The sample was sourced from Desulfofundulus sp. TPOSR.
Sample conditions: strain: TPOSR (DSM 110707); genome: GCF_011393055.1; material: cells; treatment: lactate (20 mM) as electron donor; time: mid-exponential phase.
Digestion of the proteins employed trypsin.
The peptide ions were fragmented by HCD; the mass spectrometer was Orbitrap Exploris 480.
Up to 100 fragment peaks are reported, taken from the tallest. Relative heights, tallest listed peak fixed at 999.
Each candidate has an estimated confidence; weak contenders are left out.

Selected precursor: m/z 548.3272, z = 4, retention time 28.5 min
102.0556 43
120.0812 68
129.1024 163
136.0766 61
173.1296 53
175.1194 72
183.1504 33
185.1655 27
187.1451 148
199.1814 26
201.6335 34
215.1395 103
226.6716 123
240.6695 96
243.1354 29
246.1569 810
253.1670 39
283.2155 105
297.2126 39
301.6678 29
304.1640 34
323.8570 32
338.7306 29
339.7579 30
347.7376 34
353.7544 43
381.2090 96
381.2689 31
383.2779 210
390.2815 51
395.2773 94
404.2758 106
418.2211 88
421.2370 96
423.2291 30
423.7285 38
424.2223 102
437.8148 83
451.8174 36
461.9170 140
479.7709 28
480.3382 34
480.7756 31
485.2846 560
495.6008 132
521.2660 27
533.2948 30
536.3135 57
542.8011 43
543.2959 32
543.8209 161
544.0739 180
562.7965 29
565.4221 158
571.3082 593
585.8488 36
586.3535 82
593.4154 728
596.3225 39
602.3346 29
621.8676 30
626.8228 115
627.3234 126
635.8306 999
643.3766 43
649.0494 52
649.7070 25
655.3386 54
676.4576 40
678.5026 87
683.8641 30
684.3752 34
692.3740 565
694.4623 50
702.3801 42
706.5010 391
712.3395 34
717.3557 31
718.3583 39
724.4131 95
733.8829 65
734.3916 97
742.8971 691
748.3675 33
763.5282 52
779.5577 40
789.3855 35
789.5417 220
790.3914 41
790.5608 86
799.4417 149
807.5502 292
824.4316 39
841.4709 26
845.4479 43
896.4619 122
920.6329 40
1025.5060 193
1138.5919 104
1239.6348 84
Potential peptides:
#1 LRLPILTLEGDKPNRLDAR (99%)
Modifications: none | Error: +7.0 ppm | Explained intensity: 73% | Cleavages seen: 12 of 18 | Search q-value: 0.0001 | Protein match: Benzoyl-CoA reductase/2-hydroxyglutaryl-CoA dehydratase subunit, BcrC/BadD/HgdB (SAMN02745219_02470, A0A1M6J027) | Measured neutral mass: 2189.280 Da
Fragment matches: imm(E) 102.0556 | y1 175.1194 | LT-28 internal 187.1451 | LT internal 215.1395 | b4(2+) 240.6695 | LE internal 243.1354 | y2 246.1569 | b2-17 253.1670 | b5(2+) 297.2126 | y8(3+) 323.8570 | b6(2+) 353.7544 | y10(3+) 381.2090 | b3 383.2779 | b7(2+) 404.2758 | y7(2+) 421.2370 | y11(3+) 424.2223 | b8-18(2+) 451.8174 | y12(3+) 461.9170 | y8(2+) 485.2846 | y13(3+) 495.6008 | y14(3+) 533.2948 | y9(2+) 542.8011 | parent-18(4+) 543.8209 | parent-17(4+) 544.0739 | y10-17(2+) 562.7965 | a5 565.4221 | y10(2+) 571.3082 | b5 593.4154 | y11-18(2+) 626.8228 | y11-17(2+) 627.3234 | y11(2+) 635.8306 | b17(3+) 649.0494 | a6 678.5026 | y12-17(2+) 683.8641 | y12(2+) 692.3740 | b6 706.5010 | y13(2+) 742.8971 | a7 779.5577 | b7-18 789.5417 | y14(2+) 799.4417 | b7 807.5502 | y7 841.4709 | b8 920.6329